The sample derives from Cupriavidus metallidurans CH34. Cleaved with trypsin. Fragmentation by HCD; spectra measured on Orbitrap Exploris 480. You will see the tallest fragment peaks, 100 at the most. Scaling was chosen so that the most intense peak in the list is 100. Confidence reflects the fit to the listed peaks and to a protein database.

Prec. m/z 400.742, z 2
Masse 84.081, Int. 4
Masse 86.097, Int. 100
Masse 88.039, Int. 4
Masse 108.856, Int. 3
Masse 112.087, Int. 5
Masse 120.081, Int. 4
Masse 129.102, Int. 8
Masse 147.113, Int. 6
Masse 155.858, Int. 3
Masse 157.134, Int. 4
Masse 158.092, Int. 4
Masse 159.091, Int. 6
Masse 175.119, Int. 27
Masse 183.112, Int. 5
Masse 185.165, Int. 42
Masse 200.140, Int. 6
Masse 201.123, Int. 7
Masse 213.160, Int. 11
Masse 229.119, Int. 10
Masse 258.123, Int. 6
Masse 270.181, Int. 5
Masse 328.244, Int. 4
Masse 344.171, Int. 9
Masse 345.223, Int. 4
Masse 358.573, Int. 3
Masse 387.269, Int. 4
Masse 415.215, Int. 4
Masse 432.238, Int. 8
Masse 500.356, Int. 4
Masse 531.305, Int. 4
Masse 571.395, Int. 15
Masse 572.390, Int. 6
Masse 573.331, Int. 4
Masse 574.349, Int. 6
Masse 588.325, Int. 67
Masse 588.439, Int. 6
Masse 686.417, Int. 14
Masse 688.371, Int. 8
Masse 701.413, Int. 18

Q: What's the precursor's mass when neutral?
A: 799.469 Da, calculated as (m/z − 1.00728) × 2.

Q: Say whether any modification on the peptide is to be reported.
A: The answer is no.

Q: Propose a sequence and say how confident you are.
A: VLGVAWR
Match probability: 0.98

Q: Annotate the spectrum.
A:
| m/z | ion |
|---|---|
| 86.10 | imm. L/I |
| 112.09 | imm. R-NH3 |
| 158.09 | y1-NH3 |
| 159.09 | imm. W |
| 175.12 | y1 |
| 185.17 | a2 |
| 213.16 | b2 |
| 258.12 | internal-AW |
| 270.18 | b3 |
| 344.17 | y2-NH3 |
| 415.22 | y3-NH3 |
| 432.24 | y3 |
| 531.31 | y4 |
| 588.33 | y5 |
| 701.41 | y6 |

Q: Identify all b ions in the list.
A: b2 and b3.